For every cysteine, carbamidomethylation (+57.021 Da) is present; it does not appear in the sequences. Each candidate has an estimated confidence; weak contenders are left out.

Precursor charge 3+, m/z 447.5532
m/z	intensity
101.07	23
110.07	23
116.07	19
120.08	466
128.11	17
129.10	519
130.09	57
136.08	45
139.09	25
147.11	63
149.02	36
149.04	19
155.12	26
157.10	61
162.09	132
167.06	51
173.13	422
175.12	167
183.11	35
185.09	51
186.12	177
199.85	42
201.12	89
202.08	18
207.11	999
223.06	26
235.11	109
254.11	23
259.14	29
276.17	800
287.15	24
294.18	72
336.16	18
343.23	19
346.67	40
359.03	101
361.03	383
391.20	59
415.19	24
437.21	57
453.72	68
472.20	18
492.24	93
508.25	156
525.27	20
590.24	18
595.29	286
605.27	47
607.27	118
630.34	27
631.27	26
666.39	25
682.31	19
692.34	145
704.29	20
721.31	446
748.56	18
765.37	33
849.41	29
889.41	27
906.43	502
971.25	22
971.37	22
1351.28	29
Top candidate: SFTVGKNDTDTR (secure, 99%)
Error: +0.7 ppm
Share of listed intensity explained: 69%
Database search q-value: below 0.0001
Peak labels:
120.08 → Imm-F
129.10 → int. VG-CO
157.10 → int. VG
173.13 → int. TV-CO
175.12 → y1
183.11 → int. TV-H2O
186.12 → int. GK
201.12 → int. TV
207.11 → a2
235.11 → b2
259.14 → y2-NH3
276.17 → y2
336.16 → b3
391.20 → y3
415.19 → int. GKND
453.72 → y8++
492.24 → b5
590.24 → y5-NH3
607.27 → y5
704.29 → y6-NH3
721.31 → y6
849.41 → b8
906.43 → y8
Probable co-eluting peptide: GGSPSAFDR (2+, m/z 447.21): b3 202.08, y3 437.21, y4 508.25, y5 595.29, y6 692.34

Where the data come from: Organism of origin: Schistosoma mansoni. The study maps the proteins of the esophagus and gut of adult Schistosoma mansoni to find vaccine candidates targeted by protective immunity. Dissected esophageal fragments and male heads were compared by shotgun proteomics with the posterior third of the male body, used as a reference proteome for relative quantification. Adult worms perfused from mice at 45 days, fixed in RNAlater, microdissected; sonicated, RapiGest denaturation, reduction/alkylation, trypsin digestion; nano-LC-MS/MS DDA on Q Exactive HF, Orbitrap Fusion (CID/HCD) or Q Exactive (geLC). Sample details: material: esophageal fragment; time: adult, 45 days after mouse infection. Digestion: trypsin.